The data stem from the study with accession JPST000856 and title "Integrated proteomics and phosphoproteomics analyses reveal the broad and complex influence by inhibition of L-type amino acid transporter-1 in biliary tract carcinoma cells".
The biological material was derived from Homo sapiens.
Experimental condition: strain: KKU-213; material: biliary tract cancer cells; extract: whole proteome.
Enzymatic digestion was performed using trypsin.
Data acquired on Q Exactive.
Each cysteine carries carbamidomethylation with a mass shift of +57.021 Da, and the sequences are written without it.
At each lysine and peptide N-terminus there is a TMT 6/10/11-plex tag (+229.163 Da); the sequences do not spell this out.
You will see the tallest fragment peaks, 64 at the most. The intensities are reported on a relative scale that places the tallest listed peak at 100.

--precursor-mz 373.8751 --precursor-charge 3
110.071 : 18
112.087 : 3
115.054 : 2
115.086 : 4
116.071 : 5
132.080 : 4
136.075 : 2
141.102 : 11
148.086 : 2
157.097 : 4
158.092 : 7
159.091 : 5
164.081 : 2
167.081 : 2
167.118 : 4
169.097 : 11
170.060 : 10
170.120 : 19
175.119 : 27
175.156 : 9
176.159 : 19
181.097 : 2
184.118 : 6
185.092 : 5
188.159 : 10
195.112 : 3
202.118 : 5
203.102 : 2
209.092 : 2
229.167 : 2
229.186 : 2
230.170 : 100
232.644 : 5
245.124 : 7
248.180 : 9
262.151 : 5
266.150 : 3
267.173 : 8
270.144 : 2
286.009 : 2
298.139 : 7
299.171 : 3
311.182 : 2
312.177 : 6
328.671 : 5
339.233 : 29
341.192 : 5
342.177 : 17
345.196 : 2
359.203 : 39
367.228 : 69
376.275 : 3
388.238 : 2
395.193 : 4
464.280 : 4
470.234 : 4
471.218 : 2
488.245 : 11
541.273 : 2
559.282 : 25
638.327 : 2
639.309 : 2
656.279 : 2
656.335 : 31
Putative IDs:
1. HPPAEPSR, 99%
Mods: only the fixed ones | Elemental formula: C46[13C]4H79N14[15N]O14 | Error: -0.1 ppm | Intensity explained: 77% | Backbone bonds with an ion: 7 of 7 | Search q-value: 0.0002 | From protein: Procollagen galactosyltransferase 1 (COLGALT1, Q8NBJ5) | Organism: Homo sapiens | Observed mass: 1118.603 Da | Residues the ladder does not order: none
Ion assignments: 230.170 is intact tag | 367.228 is b1 | 359.203 is y3 | 656.335 is y6 | 339.233 is a1 | 175.119 is y1 | 559.282 is y5 | 110.071 is imm(H) | 342.177 is y3-NH3 | 169.097 is internal PA | 141.102 is internal PA-CO | 488.245 is y4 | 158.092 is y1-NH3 | 298.139 is internal PAE | 245.124 is y2-NH3 | 184.118 is b1++ | 262.151 is y2 | 328.671 is y6++ | 232.644 is b2++ | 185.092 is internal PS | 341.192 is y3-H2O | 395.193 is internal PPAE | 464.280 is b2 | 167.118 is internal PP-CO | 470.234 is y4-H2O | 157.097 is internal PS-CO | 112.087 is imm(R-NH3) | 195.112 is internal PP | 266.150 is internal PPA | 638.327 is y6-H2O | 541.273 is y5-H2O | 639.309 is y6-NH3 | 167.081 is internal PS-H2O | 471.218 is y4-NH3